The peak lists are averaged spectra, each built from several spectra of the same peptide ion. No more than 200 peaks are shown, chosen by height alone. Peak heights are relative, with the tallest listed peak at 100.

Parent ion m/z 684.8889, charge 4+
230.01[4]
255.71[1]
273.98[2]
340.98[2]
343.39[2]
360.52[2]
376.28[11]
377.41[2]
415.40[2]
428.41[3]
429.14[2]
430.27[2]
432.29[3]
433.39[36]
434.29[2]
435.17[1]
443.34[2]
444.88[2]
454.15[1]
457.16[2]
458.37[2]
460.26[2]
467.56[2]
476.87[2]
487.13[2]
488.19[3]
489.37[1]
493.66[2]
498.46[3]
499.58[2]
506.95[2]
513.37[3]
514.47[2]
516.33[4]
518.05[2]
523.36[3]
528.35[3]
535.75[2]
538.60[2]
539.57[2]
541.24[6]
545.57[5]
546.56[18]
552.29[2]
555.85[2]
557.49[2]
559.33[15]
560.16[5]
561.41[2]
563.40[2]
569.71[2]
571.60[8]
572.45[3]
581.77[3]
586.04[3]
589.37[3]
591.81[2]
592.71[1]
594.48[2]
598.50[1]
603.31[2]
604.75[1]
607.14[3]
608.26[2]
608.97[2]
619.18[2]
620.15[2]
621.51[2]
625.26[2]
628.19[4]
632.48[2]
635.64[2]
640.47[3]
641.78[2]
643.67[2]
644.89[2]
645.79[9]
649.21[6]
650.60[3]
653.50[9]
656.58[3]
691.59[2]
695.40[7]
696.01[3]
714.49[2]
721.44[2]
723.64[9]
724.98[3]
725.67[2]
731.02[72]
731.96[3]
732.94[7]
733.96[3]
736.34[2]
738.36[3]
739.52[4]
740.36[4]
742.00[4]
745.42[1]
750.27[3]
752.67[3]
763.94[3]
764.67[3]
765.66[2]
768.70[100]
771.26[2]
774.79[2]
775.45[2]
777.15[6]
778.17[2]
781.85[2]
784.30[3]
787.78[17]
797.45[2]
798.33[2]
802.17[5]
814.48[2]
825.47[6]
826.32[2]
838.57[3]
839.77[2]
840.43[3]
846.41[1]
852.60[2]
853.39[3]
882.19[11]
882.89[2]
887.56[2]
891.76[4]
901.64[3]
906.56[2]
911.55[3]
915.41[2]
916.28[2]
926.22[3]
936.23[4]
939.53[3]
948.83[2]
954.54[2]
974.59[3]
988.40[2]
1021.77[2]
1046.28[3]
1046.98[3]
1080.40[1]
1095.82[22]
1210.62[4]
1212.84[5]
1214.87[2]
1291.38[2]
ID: (+229.16)-LVDTNGAGDAFVGGFLSQLVLGK(+229.16)
Confidence: 0.90
Molecular formula: C119[13C]8H204N28[15N]2O36; Calculated monoisotopic mass: 2735.5264 Da; Intensity explained: 13%; Cleavages seen: 4 of 22
Identified fragments:
343.39	b1
376.28	y1
377.41	y1 13C
433.39	y2
434.29	y2 13C
546.56	y3
645.79	b11++ or y4
723.64	b13++ or y12++

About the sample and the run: This sample is of Zea mays origin. The peptide ions were fragmented by CID. Low-resolution MS/MS; allow 0.5 m/z on fragment masses.